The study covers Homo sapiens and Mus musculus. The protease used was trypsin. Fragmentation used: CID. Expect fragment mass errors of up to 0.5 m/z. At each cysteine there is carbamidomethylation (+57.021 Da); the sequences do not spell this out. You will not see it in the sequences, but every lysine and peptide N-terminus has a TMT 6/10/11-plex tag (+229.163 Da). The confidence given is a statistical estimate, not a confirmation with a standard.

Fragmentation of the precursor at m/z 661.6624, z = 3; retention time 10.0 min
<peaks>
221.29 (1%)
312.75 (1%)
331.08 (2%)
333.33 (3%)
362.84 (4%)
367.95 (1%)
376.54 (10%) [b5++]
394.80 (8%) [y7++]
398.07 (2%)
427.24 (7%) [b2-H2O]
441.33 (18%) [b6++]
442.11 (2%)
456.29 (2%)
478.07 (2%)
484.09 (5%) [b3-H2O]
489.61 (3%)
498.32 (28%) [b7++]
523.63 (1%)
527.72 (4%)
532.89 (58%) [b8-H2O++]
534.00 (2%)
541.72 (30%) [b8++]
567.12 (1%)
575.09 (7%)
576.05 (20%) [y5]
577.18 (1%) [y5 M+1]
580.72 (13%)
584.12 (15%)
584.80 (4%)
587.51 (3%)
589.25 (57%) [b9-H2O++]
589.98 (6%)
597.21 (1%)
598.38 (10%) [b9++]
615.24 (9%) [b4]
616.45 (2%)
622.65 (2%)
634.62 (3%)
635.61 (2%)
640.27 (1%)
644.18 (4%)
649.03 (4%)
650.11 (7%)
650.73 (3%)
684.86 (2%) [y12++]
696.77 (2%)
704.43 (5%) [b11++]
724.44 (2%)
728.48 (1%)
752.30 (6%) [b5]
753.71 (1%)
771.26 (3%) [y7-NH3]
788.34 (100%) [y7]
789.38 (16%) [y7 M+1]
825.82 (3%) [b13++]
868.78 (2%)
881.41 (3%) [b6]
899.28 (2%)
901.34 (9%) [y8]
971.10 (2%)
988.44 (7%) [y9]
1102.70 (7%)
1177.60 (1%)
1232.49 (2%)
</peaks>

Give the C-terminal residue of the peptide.
R, arginine.

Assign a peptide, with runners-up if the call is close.
SQGLHENSIPDNETGR
Reliability: 99%

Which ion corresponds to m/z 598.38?
m/z 598.38 corresponds to b9++, i.e. the first 9 residues (SQGLHENSI), charge 2+.